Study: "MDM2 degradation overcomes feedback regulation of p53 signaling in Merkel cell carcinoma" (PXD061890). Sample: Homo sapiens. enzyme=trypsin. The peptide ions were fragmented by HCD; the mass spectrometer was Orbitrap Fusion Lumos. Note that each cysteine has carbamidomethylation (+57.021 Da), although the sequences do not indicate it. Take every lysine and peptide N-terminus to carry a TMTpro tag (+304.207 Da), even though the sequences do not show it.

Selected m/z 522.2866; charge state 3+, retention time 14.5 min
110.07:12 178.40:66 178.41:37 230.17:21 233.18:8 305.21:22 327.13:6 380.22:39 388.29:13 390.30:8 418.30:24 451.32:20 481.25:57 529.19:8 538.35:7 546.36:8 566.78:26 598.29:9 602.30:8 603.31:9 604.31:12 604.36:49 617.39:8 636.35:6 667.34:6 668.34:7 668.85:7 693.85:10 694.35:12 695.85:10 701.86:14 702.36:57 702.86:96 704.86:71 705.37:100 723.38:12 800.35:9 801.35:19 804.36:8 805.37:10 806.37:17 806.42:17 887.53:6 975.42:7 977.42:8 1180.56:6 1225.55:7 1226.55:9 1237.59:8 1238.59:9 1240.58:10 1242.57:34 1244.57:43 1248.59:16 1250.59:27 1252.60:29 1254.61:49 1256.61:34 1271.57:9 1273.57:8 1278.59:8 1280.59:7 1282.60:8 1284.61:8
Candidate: no confident match